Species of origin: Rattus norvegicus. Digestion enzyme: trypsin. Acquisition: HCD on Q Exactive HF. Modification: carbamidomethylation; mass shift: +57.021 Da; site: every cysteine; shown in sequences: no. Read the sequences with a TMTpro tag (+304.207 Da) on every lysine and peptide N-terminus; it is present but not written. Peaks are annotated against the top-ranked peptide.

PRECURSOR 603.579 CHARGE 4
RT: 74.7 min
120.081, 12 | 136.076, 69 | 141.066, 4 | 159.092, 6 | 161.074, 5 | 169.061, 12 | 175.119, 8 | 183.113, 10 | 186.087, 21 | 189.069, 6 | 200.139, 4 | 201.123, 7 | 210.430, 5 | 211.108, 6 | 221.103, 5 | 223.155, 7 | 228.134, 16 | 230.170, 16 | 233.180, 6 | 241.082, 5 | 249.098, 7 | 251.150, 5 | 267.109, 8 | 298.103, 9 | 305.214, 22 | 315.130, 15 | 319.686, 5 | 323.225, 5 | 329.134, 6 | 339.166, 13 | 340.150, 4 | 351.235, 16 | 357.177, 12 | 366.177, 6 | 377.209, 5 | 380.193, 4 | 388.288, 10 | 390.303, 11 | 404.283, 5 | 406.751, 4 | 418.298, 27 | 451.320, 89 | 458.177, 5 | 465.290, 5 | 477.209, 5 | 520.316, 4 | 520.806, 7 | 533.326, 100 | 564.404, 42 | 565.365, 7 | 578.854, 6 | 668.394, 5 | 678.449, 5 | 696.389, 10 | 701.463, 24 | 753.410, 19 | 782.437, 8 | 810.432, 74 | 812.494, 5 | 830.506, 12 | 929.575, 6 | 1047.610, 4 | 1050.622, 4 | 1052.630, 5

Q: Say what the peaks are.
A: 451.32: y1 +K, 564.40: y2 +I, 701.46: y3 +H, 351.24: y3 2+, 830.51: y4 +E, 929.58: y5 +V, 465.29: y5 2+, 578.85: y7 2+ +VQ, 418.30: b1 +L, 533.33: b2 +D, 696.39: b3 +Y, 753.41: b4 +G, 810.43: b5 +G, 812.49: y4-H2O, 406.75: y4-H2O 2+, 520.32: y6-H2O 2+, 520.81: y6-NH3 2+, 390.30: a1, 668.39: a3, 782.44: a5, 161.07: internal GM-CO, 186.09: internal GQ, 189.07: internal GM, 200.14: internal VQ-CO, 223.16: internal HI-CO, 228.13: internal VQ, 249.10: internal EH-H2O, 251.15: internal HI, 267.11: internal EH, 315.13: internal GQE, 339.17: internal QEV-H2O, 357.18: internal QEV, 366.18: internal VEH, 380.19: internal EHI, 136.08: Imm-Y, 305.21: intact tag

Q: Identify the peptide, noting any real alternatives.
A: LDYGGMGQEVQVEHIK
Match confidence: very high

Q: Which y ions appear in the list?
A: y1, y2, y3, y4, y5 and y7.

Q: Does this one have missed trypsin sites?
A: Missed sites: 0.

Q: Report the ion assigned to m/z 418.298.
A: The peak at m/z 418.298 is b1: the first residue (L), charge 1+.